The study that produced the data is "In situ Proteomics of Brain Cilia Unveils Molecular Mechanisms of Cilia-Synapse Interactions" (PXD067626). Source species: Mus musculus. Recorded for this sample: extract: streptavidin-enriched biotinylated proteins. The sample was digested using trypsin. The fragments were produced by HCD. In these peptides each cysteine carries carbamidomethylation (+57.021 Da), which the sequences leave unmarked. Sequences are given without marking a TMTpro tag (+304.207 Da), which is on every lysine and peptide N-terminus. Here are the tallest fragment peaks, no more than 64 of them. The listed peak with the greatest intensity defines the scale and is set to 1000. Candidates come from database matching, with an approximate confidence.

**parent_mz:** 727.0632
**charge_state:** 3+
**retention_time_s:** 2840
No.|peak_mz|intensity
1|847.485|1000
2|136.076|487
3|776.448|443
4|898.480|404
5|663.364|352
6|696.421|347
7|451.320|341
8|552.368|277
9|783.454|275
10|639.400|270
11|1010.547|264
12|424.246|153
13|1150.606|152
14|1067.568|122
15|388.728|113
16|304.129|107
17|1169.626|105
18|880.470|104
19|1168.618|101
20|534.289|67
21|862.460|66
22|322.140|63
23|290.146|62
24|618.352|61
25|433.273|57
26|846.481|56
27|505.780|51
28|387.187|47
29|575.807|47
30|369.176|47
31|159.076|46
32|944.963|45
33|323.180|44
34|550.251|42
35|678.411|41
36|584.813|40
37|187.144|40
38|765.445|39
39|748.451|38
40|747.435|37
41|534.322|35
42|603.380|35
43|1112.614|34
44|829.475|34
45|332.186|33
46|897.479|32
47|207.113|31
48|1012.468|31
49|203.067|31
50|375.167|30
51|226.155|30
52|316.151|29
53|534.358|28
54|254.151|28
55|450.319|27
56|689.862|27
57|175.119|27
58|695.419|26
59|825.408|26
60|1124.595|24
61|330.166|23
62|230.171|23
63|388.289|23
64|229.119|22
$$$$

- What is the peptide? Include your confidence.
  QTEIAYGTLDSGSTK, 99%

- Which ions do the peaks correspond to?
  451.320,y1
552.368,y2
639.400,y3
696.421,y4
783.454,y5
898.480,y6
1112.614,y8
1169.626,y9
433.273,b1
534.322,b2
663.364,b3
776.448,b4
847.485,b5
1010.547,b6
1067.568,b7
1168.618,b8
534.358,y2-H2O
678.411,y4-H2O
765.445,y5-H2O
880.470,y6-H2O
829.475,b5-H2O
1150.606,b8-H2O
748.451,a4
159.076,int. GT
203.067,int. DS
229.119,int. LD
304.129,int. YGT-H2O
316.151,int. LDS
322.140,int. YGT
330.166,int. TLD
387.187,int. GTLD
136.076,imm Y

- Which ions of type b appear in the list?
  b1, b2, b3, b4, b5, b6, b7 and b8.

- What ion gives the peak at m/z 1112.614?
  m/z 1112.614 is identified as y8, representing the last 8 residues (TLDSGSTK), charge 1+.

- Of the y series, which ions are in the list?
  y1, y2, y3, y4, y5, y6, y8 and y9.

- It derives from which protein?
  Glutamate receptor 2 (Gria2, P23819), residues 663 to 677; it is shared, with other genes numbering 3.